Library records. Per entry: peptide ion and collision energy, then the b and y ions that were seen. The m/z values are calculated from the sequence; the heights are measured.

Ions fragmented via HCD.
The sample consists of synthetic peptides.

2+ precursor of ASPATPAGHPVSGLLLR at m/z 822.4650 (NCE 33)
- 1216.716 = 100 "y12"
- 854.546 = 85 "y8"
- 608.862 = 44 "y12++"
- 743.430 = 24 "y15++"
- 175.119 = 17 "y1"
- 991.605 = 13 "y9"
- 1048.626 = 13 "y10"
- 327.166 = 11 "b4"
- 1119.663 = 10 "y11"
- 1317.764 = 10 "y13"
- 659.385 = 10 "y13++"
- 256.129 = 8 "b3"
- 428.214 = 6 "b5"
- 1388.801 = 6 "y14"
- 786.946 = 5 "y16++"
- 790.384 = 5 "b9"
- 1485.854 = 3 "y15"
- 658.425 = 3 "y6"
- 496.306 = 3 "y9++"
- 560.335 = 2 "y11++"
- 159.076 = 2 "b2"

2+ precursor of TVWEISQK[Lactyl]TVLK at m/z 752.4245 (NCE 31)
- 201.123 = 100 "b2"
- 875.520 = 8 "y7"
- 147.113 = 7 "y1"
- 1117.646 = 5 "y9"
- 988.604 = 4 "y8"
- 516.245 = 4 "b4"
- 387.203 = 4 "b3"
- 1303.726 = 4 "y10"
- 460.313 = 3 "y4"
- 359.265 = 2 "y3"
- 660.429 = 2 "y5"
- 788.488 = 1 "y6"
- 260.197 = 1 "y2"
- 1244.652 = 1 "b10"
- 438.263 = 1 "y7++"
- 844.420 = 1 "b7"
- 1044.536 = 1 "b8"

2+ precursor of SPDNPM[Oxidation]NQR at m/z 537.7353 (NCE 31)
- 661.309 = 100 "y5"
- 494.219 = 61 "y8++"
- 300.119 = 46 "b3"
- 185.092 = 42 "b2"
- 775.352 = 34 "y6"
- 331.158 = 30 "y5++"
- 414.162 = 29 "b4"
- 890.378 = 27 "y7"
- 417.220 = 18 "y3"
- 175.119 = 16 "y1"
- 564.256 = 11 "y4"
- 303.178 = 10 "y2"
- 388.179 = 8 "y6++"
- 900.352 = 2 "b8"
- 987.431 = 1 "y8"
- 511.215 = 1 "b5"
- 445.693 = 1 "y7++"
- 658.250 = 1 "b6"
- 282.632 = 1 "y4++"
- 772.293 = 1 "b7"